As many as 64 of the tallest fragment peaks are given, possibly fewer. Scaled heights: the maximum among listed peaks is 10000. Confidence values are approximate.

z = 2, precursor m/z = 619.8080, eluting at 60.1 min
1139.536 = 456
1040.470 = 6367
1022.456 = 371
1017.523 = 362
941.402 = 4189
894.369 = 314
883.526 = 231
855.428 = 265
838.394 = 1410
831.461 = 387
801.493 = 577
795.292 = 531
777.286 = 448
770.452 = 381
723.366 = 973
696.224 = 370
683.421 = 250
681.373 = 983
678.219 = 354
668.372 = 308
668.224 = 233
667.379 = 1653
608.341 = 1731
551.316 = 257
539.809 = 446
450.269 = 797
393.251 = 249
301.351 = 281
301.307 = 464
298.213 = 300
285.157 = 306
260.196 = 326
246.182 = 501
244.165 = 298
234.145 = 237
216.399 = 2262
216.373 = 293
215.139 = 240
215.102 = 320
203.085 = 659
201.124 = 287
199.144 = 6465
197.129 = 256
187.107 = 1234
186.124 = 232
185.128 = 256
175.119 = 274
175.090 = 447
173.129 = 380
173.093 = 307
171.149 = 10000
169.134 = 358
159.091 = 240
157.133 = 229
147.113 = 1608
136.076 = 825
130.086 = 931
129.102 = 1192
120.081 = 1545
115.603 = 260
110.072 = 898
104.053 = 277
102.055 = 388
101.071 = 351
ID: VVVCDN[+0.9840]GTGFVK
Chance of being right: 99%
Mods: deamidation on N6; Molecular formula: C54H87N13O18S; Theoretical neutral mass: 1237.6013 Da; Precursor error: +0.1 ppm; Share of listed intensity explained: 67%; Cleavages seen: 11 of 11; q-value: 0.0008; Stretches of unproven order: none
Peak identities:
  171.149 a2
  199.144 b2
  1040.470 y10
  941.402 y9
  608.341 y6
  147.113 y1
  120.081 immonium F
  838.394 y8
  129.102 y1-H2O
  723.366 y7
  130.086 y1-NH3
  450.269 y4
  203.085 VC internal
  246.182 y2
  1139.536 y11
  175.090 VC-CO internal
  1022.456 y10-H2O
  298.213 b3
  551.316 y5
  393.251 y3

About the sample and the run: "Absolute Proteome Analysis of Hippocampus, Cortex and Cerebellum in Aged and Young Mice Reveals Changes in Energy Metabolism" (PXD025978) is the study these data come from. Source species: Mus musculus. Sample conditions: strain: C57BL/10J; extract: SDS lysate, MED FASP LysC and trypsin digest. Proteins were cut into peptides with trypsin. Fragmentation was carried out by HCD, with Q Exactive HF as the instrument.